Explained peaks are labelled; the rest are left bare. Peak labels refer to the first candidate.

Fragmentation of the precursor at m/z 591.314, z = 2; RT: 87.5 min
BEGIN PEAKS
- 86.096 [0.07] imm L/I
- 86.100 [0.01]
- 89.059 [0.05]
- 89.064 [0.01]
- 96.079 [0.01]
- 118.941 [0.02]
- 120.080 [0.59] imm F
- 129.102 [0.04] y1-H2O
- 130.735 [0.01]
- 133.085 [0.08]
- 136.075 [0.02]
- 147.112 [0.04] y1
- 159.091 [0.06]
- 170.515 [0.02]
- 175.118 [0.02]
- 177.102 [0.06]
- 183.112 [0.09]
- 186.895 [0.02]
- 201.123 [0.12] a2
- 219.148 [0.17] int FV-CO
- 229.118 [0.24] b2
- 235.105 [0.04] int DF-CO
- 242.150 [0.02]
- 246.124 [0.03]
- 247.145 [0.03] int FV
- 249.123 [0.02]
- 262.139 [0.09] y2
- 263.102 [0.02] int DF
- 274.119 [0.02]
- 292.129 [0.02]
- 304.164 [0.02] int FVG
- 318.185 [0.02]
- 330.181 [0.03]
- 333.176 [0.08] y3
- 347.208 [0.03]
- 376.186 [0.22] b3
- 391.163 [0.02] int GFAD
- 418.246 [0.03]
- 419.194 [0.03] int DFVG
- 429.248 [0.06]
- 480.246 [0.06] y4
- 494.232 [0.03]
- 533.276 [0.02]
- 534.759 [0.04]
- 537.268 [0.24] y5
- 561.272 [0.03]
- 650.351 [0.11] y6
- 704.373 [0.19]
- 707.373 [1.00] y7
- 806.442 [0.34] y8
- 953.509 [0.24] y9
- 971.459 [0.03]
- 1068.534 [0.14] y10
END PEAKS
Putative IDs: {"LDFVGLGFADK": "99%"}
Modifications: none
Elemental formula: C56H84N12O16
Theoretical neutral mass: 1180.6128 Da
Share of listed intensity explained: 78%
Bond coverage: 10 of 10
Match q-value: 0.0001
Source protein: Uncharacterized protein (KIW84_074231, A0A9D4VT82)
Location: 160-170
Species: Pisum sativum
Precursor neutral mass: 1180.613 Da

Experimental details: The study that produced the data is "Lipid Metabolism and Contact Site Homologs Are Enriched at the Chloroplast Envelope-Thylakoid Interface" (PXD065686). This sample is of Lathyrus oleraceus origin. Proteins were digested with trypsin. Mass spectrometer used: Orbitrap Eclipse.